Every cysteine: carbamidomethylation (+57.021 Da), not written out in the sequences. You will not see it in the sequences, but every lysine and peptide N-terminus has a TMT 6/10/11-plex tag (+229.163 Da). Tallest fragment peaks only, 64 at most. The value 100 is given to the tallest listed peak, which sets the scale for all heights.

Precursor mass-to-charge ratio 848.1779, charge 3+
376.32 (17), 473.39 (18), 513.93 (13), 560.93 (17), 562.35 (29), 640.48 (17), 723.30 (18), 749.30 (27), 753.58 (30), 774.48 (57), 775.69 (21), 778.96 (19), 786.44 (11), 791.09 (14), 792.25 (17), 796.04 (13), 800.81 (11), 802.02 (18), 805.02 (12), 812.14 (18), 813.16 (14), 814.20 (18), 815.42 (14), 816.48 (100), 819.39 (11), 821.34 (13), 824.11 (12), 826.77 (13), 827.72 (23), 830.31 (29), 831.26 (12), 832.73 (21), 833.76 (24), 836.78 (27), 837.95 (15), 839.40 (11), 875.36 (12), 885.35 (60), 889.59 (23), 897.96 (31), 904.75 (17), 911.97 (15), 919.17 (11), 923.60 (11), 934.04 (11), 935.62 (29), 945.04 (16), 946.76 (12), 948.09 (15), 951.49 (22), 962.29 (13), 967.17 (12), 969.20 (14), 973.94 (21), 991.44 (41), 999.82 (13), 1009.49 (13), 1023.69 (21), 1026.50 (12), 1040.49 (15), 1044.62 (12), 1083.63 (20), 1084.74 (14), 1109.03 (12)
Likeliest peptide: ALLIIVGNPLLLGHDPDWK
Reliability: 0.99
Modified residues: only the fixed ones | Calculated mass: 2541.5089 Da | Precursor error: +1.2 ppm | Matched intensity: 32% | Bond coverage: 10 of 18 | Protein match: Helicase MOV-10 (MOV10, Q9HCE1) | Protein positions: 914-932 | Taxon: Homo sapiens | Order not fixed by the main ion series: A1-I4, V6-N8, P16-D17
Peak labels: 376.32 = y1 | 513.93 = y6^2+ | 560.93 = b9^2+ | 562.35 = y2 | 640.48 = b4 | 753.58 = b5 | 774.48 = y4 | 827.72 = b14^2+ | 885.35 = b15^2+ | 889.59 = y5 | 991.44 = b17^2+ | 1009.49 = y6-NH3 | 1023.69 = b8 | 1026.50 = y6 | 1083.63 = y7 | 1084.74 = y7 13C

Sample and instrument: Sample source (organism): Homo sapiens. Sample details: material: cells; health: high grade serous ovarian cancer; extract: acetyl-lysine peptide enrichment (acetylome); multiplexed conditions: cell line pairs (platinum-sensitive and resistant), carboplatin 8 h, 24 h or vehicle, plus bridge channel. Proteins were cut into peptides with trypsin. Fragment spectra were generated by CID and measured on Orbitrap Fusion. Fragment tolerance: 0.5 m/z.